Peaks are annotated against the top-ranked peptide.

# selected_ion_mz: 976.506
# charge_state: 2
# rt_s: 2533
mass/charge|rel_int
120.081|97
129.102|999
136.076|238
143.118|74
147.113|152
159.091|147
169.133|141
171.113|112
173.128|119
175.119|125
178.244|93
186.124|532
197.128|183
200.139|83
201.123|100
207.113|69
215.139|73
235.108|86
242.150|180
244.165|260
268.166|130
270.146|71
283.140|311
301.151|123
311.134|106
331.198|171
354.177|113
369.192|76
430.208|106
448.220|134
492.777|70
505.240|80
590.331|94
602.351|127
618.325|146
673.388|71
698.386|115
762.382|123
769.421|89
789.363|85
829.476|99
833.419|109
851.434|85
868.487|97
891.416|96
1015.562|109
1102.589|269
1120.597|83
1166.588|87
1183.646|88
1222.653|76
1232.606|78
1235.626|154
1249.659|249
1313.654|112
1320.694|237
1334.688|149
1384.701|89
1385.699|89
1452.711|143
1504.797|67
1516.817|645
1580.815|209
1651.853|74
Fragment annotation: y1 +K (147.113) | y2 +P (244.165) | y3 +S (331.198) | y8 (829.476) | y10 +YQ (1120.597) | y11 +D (1235.626) | y12 +V (1334.688) | y14 +GI (1504.797) | y15 +F (1651.853) | b3 +DGK (301.151) | b4 +F (448.220) | b5 +G (505.240) | b6 +I (618.325) | y1-H2O (129.102) | y10-H2O (1102.589) | b3-H2O (283.140) | b4-H2O (430.208) | a6 (590.331) | immonium F (120.081) | immonium Y (136.076)
Assignment: DGKFGIVDYQGNTILSPK 99%
PTMs: none
Chemical formula: C88H138N22O28
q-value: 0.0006
Precursor neutral mass: 1950.997 Da
Stretches of unproven order: D1-K3, Y9-Q10, G11-L15

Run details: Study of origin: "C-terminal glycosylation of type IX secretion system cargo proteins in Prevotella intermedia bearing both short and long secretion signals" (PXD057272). Sample from Prevotella intermedia ATCC 25611 = DSM 20706. The sample: strain: ATCC 25611; medium: brain-heart infusion and tryptic soy broth with hemin, vitamin K and cysteine; time: 24 h growth. Enzymatic digestion was performed using trypsin. Instrument used: Orbitrap Fusion Lumos.